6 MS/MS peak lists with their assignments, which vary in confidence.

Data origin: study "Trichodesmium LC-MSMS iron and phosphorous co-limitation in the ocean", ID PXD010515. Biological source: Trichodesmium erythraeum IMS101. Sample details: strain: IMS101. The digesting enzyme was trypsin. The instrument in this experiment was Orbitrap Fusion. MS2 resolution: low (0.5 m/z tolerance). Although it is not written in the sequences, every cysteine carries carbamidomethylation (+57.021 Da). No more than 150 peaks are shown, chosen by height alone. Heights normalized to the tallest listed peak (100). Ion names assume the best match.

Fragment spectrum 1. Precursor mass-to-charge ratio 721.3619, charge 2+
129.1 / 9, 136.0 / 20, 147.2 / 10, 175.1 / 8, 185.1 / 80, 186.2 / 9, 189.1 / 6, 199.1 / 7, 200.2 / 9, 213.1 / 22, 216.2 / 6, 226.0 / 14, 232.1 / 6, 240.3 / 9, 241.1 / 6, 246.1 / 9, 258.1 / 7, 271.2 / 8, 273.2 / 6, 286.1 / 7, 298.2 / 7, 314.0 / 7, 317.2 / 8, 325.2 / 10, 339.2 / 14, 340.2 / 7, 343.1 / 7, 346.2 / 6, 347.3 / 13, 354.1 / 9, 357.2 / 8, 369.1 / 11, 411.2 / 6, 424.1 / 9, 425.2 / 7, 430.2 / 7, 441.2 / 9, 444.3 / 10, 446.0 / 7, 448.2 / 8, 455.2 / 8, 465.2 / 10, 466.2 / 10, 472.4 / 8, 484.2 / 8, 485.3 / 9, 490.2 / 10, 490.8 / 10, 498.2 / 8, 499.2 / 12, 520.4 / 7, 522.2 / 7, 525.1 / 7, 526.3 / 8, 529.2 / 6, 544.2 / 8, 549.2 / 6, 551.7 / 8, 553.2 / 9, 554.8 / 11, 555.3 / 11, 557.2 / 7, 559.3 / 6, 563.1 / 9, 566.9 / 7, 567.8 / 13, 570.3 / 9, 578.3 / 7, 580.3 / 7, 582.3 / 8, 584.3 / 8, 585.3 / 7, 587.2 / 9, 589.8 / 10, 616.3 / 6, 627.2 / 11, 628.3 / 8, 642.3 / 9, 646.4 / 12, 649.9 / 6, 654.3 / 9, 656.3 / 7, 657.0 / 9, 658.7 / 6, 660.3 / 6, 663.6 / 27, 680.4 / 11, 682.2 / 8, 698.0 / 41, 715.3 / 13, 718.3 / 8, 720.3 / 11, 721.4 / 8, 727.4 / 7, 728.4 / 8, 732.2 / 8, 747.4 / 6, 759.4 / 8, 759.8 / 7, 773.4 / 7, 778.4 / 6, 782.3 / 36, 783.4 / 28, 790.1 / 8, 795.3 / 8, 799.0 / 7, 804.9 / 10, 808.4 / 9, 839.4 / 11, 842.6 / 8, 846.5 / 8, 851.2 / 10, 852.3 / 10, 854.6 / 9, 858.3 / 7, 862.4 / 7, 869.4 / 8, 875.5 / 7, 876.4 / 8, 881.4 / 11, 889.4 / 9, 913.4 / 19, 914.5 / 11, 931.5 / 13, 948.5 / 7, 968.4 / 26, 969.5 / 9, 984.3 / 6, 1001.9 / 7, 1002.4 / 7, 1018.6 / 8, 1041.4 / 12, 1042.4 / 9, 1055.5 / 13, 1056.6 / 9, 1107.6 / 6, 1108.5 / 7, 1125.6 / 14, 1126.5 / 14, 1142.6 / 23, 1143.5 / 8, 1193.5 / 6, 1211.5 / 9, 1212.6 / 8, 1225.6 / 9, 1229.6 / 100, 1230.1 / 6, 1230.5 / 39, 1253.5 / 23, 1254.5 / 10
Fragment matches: nothing assigned
Peptide: no confident match
Observed mass: 1440.709 Da

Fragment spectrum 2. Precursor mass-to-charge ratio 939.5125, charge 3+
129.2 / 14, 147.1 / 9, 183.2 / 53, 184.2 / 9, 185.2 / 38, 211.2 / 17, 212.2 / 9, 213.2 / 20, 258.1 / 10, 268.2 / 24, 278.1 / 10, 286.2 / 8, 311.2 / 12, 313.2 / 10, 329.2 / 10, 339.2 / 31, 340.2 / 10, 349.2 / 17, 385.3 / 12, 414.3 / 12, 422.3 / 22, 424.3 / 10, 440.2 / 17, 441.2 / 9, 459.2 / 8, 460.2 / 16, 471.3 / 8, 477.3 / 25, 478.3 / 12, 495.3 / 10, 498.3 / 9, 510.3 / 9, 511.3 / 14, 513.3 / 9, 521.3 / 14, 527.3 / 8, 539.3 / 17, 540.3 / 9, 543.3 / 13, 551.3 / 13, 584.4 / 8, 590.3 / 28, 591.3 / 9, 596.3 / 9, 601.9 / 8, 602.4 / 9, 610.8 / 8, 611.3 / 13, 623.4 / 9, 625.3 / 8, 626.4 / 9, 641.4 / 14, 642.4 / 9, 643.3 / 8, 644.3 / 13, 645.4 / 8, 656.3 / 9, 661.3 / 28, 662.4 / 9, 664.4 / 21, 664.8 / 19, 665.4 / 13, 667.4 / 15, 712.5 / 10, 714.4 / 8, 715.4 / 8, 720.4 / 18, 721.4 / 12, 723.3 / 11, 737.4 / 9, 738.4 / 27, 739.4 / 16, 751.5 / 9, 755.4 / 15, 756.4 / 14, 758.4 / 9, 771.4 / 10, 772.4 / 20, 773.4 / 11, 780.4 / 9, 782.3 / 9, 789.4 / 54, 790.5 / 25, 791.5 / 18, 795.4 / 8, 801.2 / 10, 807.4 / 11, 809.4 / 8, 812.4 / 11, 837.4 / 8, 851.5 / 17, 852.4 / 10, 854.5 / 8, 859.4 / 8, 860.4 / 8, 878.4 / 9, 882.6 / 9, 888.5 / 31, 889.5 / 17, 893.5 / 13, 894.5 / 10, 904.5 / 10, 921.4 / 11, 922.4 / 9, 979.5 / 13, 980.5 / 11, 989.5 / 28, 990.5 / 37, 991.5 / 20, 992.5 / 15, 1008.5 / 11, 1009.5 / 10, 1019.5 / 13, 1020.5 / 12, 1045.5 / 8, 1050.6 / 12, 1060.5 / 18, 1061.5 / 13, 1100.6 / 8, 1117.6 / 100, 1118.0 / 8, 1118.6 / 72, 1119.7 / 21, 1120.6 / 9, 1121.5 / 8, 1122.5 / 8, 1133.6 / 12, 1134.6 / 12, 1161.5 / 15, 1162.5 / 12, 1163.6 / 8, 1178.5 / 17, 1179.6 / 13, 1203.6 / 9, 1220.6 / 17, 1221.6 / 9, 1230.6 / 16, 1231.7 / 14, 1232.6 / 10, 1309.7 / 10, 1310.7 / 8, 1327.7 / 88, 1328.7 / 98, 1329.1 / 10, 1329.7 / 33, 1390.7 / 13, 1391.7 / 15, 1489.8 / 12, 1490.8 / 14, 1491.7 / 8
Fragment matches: nothing assigned
Peptide: no confident match
Observed mass: 2815.516 Da

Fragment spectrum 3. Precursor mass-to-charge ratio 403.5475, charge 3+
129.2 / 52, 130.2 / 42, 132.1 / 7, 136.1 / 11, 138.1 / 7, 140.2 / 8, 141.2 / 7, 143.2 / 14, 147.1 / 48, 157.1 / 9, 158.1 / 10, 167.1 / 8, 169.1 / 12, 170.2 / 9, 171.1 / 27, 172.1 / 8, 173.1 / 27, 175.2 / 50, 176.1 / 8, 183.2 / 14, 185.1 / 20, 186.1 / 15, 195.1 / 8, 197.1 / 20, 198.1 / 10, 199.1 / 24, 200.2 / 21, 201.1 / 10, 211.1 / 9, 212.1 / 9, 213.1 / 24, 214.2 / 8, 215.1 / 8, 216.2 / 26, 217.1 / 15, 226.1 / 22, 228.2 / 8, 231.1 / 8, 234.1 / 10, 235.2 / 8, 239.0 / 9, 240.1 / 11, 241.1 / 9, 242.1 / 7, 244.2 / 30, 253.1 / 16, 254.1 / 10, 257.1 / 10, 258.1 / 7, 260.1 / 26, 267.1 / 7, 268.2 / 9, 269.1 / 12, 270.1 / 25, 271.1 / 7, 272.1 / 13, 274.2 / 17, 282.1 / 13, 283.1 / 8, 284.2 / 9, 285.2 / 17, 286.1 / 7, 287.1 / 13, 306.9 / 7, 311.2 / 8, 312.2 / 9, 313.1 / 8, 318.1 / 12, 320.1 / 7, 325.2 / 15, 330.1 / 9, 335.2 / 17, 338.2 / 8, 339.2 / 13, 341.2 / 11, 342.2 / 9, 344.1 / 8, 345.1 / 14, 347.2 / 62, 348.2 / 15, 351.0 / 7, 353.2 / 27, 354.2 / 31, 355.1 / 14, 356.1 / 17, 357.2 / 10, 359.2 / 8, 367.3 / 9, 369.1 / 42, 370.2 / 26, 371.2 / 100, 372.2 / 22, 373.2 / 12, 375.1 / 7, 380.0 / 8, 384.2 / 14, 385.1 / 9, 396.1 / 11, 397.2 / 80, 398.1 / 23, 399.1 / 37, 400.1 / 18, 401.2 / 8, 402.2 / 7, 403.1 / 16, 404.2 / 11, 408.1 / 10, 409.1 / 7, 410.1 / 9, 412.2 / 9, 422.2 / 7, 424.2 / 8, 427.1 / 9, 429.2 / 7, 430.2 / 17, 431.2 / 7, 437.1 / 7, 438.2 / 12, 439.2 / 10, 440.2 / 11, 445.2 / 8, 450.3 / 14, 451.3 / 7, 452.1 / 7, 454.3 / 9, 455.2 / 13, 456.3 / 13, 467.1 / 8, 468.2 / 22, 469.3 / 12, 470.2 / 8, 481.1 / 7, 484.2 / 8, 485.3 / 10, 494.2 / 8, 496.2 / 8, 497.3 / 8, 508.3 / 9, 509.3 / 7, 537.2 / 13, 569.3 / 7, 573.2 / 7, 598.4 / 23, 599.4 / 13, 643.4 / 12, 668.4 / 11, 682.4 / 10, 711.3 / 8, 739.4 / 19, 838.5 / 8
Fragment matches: nothing assigned
Peptide: unknown
Observed mass: 1207.621 Da

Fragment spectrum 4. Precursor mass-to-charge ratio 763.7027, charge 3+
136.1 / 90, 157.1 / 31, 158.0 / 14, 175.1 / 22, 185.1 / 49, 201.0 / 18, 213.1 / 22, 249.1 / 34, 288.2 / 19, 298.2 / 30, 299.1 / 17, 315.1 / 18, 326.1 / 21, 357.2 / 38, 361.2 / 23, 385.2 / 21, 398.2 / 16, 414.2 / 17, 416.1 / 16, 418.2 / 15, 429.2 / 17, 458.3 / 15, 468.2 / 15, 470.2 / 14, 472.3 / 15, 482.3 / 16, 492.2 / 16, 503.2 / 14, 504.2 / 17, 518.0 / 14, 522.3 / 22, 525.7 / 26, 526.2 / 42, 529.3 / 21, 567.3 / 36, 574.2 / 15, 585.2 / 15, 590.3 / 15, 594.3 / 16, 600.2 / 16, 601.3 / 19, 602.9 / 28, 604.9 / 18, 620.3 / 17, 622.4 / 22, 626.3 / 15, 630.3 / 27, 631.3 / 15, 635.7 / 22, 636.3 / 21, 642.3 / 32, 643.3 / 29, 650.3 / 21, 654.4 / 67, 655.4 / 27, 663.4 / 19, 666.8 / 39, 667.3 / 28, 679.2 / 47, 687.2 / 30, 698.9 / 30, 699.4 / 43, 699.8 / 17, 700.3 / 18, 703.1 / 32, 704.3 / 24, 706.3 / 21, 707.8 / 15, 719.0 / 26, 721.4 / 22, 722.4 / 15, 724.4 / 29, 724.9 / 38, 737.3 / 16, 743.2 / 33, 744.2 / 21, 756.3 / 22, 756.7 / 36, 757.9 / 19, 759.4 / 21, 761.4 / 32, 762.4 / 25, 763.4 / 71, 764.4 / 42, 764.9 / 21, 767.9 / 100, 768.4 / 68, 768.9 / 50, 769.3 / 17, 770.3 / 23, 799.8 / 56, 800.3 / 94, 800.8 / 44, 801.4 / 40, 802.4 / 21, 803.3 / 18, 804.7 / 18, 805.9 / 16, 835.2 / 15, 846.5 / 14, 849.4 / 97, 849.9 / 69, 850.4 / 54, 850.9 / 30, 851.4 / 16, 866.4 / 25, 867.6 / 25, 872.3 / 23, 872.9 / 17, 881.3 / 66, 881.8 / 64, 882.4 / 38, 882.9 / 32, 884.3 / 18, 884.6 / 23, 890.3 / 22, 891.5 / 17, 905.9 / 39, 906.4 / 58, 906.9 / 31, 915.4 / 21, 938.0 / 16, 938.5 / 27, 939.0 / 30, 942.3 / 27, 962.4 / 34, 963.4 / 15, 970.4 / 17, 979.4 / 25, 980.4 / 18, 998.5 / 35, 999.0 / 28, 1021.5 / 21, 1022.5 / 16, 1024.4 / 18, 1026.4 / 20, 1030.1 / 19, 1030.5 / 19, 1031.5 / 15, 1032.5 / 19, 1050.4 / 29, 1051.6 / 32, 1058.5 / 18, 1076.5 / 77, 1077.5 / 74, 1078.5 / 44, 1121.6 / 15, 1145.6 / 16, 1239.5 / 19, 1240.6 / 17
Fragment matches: nothing assigned
Peptide: unknown
Observed mass: 2288.086 Da

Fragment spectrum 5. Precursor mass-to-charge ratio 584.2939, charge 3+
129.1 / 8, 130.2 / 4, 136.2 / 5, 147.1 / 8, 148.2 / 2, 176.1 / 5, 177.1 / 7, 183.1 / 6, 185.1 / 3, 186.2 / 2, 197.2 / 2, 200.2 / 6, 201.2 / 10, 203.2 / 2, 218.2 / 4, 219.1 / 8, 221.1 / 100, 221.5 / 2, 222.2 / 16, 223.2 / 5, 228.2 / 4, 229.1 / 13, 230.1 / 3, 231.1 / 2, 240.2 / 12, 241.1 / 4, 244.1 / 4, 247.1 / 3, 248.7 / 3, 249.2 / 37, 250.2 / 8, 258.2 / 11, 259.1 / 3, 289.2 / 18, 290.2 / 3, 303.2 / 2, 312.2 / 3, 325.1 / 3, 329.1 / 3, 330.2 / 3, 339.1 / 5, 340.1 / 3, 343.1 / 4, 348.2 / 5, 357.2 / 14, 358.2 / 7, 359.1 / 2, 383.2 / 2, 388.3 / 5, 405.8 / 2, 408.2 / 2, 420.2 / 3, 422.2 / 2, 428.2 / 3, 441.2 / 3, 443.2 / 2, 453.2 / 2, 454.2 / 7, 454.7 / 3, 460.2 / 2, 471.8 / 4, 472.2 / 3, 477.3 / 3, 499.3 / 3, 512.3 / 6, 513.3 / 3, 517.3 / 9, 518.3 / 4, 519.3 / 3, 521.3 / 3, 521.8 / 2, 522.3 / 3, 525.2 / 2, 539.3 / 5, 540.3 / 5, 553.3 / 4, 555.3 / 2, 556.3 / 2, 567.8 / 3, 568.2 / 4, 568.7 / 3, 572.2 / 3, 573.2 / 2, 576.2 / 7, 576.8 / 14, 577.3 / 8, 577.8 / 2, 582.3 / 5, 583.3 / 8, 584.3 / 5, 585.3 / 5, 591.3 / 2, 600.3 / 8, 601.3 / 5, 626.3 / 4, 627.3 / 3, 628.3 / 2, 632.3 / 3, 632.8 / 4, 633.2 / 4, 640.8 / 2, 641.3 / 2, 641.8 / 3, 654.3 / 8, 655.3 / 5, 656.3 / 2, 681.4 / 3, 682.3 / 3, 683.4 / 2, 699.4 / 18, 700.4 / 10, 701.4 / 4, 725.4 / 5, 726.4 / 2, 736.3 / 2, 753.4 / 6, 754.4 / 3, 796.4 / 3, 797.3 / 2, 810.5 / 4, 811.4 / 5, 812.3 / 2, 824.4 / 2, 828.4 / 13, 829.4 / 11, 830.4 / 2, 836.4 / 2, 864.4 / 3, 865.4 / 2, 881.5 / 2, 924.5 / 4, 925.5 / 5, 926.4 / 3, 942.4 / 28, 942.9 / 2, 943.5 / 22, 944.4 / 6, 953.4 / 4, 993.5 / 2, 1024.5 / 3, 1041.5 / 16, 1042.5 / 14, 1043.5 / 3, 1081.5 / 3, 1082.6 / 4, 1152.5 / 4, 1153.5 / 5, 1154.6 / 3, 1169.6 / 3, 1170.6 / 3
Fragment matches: nothing assigned
Peptide: not identified
Observed mass: 1749.860 Da

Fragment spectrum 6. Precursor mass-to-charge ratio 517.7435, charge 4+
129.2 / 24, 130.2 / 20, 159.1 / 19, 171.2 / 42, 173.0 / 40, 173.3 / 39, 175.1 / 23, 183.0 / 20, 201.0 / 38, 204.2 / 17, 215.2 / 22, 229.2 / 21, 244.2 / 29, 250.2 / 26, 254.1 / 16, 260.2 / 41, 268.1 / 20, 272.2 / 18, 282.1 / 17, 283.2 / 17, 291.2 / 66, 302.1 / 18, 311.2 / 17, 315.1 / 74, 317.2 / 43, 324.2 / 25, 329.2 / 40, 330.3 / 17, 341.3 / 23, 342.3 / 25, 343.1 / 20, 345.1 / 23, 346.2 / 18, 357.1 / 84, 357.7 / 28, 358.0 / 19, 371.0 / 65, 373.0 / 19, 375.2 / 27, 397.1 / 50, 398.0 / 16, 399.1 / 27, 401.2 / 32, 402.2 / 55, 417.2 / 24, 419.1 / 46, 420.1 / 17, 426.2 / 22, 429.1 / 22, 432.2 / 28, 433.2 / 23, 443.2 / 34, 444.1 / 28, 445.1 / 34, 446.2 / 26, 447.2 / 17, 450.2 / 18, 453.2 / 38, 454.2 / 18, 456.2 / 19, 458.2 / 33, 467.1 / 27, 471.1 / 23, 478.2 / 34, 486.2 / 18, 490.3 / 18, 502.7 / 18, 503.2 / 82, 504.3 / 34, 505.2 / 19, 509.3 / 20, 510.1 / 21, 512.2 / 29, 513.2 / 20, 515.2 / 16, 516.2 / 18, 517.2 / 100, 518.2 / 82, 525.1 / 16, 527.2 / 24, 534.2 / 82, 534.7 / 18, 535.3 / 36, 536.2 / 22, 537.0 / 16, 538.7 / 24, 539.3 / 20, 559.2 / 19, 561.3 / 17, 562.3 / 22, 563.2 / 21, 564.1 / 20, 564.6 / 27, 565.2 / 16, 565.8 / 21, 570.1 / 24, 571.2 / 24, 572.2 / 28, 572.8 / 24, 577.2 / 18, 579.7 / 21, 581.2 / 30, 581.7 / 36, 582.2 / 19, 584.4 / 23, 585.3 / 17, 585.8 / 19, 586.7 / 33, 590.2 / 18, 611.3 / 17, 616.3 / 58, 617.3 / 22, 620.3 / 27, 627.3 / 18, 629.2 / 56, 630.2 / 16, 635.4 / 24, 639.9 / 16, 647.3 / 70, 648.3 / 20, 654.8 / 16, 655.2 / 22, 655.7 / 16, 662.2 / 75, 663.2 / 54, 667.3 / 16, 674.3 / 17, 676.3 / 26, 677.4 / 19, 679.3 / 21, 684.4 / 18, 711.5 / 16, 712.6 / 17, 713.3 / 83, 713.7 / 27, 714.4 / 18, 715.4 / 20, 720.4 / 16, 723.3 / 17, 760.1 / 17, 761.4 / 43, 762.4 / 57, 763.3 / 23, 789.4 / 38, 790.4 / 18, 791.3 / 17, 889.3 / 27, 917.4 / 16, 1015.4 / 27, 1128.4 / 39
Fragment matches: nothing assigned
Peptide: no peptide assigned
Observed mass: 2066.945 Da